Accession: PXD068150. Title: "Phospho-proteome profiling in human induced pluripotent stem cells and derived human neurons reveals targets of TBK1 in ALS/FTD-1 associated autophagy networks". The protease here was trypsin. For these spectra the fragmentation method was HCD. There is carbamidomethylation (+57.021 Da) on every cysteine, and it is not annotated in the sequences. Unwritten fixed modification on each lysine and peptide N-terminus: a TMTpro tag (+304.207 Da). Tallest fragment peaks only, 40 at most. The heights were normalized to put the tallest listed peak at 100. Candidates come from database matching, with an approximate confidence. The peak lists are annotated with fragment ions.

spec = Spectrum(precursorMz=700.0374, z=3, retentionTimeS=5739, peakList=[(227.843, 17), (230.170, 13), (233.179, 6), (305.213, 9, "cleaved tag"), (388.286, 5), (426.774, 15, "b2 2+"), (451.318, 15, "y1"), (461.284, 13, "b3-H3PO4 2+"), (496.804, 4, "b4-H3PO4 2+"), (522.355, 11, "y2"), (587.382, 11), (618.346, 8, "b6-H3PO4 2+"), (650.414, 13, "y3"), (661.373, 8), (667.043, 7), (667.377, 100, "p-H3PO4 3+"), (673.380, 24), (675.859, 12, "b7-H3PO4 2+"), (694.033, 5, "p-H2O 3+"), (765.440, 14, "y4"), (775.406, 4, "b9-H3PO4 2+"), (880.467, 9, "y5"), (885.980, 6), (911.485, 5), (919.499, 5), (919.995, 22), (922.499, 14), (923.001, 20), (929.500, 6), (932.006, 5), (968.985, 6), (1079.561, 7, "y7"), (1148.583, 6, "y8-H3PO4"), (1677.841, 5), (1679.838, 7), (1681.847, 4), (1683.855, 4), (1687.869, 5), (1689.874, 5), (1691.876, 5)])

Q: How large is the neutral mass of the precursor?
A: 2097.090 Da, found by subtracting 1.00728 from the m/z and multiplying the difference by 3.

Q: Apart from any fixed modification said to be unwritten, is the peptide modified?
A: Yes, list phosphorylation on S3.

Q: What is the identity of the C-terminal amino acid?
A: It is lysine (K).

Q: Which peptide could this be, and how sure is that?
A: KDS(ph)AQDDQAK (confidence 99%)

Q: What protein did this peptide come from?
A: Protein flightless-1 homolog (FLII, Q13045), residues 434 to 443.